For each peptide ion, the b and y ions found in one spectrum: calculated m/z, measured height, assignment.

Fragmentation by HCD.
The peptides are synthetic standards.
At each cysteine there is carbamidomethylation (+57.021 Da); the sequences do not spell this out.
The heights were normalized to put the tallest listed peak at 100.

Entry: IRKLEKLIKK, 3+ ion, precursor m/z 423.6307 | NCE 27
147.11[46.14] [y1]
251.19[3.85] [y4++]
256.19[3.85] [b4++]
270.19[3.85] [b2]
275.21[11.54] [y2]
315.24[9.61] [y5++]
320.71[7.69] [b5++]
384.76[65.38] [b6++]
388.29[15.38] [y3]
398.29[7.69] [b3]
441.30[50.00] [b7++]
497.84[61.52] [b8++]
500.35[3.85] [y8++]
501.38[32.69] [y4]
511.37[5.77] [b4]
561.89[100.00] [b9++]
578.40[3.85] [y9++]
629.47[9.61] [y5]
640.41[32.69] [b5]
758.51[1.92] [y6]
768.51[11.54] [b6]
881.59[13.46] [b7]
994.68[23.07] [b8]

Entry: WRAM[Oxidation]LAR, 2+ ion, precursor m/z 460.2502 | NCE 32
175.12[100.00] [y1]
246.16[8.00] [y2]
281.13[11.00] [b4++]
343.19[20.00] [b2]
359.24[10.00] [y3]
414.22[8.00] [b3]
561.26[12.00] [b4]
577.31[25.00] [y5]
674.34[18.99] [b5]
745.38[18.01] [b6]

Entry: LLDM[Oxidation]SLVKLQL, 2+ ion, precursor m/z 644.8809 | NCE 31
132.10[20.00] [y1]
227.18[60.01] [b2]
260.16[32.01] [y2]
342.20[71.00] [b3]
373.24[16.00] [y3]
458.76[6.00] [b8++]
474.28[6.00] [y8++]
489.24[18.01] [b4]
501.34[100.00] [y4]
515.30[7.00] [b9++]
576.27[24.00] [b5]
579.33[11.00] [b10++]
588.34[4.00] [y10++]
600.41[70.02] [y5]
689.35[21.00] [b6]
713.49[30.00] [y6]
788.42[37.99] [b7]
800.52[64.99] [y7]
916.52[20.00] [b8]
947.56[29.00] [y8]
1029.60[35.01] [b9]
1062.59[75.98] [y9]
1175.67[7.00] [y10]

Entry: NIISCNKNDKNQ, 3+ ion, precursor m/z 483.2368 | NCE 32
147.08[52.98] [y1]
228.13[35.01] [b2]
261.12[30.00] [y2]
341.22[7.00] [b3]
389.21[13.00] [y3]
504.24[10.00] [y4]
510.73[31.01] [y8++]
554.25[100.00] [y9++]
610.79[60.01] [y10++]
618.28[18.01] [y5]
746.38[13.00] [y6]
860.42[17.00] [y7]
1020.45[8.00] [y8]
1107.48[9.00] [y9]

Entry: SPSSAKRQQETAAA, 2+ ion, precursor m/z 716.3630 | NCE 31
161.09[8.97] [y2]
185.09[23.07] [b2]
272.12[8.97] [b3]
430.19[10.25] [b5]
550.28[30.76] [b10++]
580.80[11.54] [y11++]
600.80[41.02] [b11++]
624.32[8.97] [y12++]
636.32[93.60] [b12++]
671.84[100.00] [b13++]
672.85[16.66] [y13++]
842.45[12.82] [b8]
874.44[10.25] [y8]
970.51[10.25] [b9]
1002.53[14.10] [y9]
1073.57[7.69] [y10]
1099.55[10.25] [b10]
1160.60[11.54] [y11]
1247.63[8.97] [y12]

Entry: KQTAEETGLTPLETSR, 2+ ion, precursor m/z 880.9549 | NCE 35
175.12[24.00] [y1]
257.16[37.99] [b2]
262.15[10.00] [y2]
358.21[17.00] [b3]
363.20[37.99] [y3]
429.25[13.00] [b4]
492.24[14.00] [y4]
558.29[12.00] [b5]
605.33[4.00] [y5]
687.33[10.00] [b6]
702.38[100.00] [y6]
788.38[5.00] [b7]
803.43[49.00] [y7]
845.40[5.00] [b8]
916.51[20.00] [y8]
958.48[7.00] [b9]
973.53[70.02] [y9]
1059.53[7.00] [b10]
1074.58[77.98] [y10]
1203.62[54.98] [y11]
1332.66[32.01] [y12]
1403.70[24.00] [y13]
1504.75[26.00] [y14]
1632.81[2.00] [y15]

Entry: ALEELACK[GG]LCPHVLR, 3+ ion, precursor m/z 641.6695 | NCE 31
175.12[20.00] [y1]
185.13[56.01] [b2]
262.67[4.00] [y4++]
288.20[24.00] [y2]
311.20[7.00] [y5++]
314.17[18.01] [b3]
387.27[12.00] [y3]
391.21[9.00] [y6++]
443.21[23.00] [b4]
447.75[3.00] [y7++]
524.33[6.00] [y4]
556.30[6.00] [b5]
568.82[20.00] [y8++]
621.38[89.99] [y5]
627.33[9.00] [b6]
648.84[66.02] [y9++]
684.36[100.00] [y10++]
740.90[58.98] [y11++]
781.41[58.01] [y6]
805.42[39.99] [y12++]
869.94[60.01] [y13++]
894.50[37.99] [y7]
926.48[3.00] [y14++]
1136.64[16.00] [y8]
1296.67[9.00] [y9]
1367.70[4.00] [y10]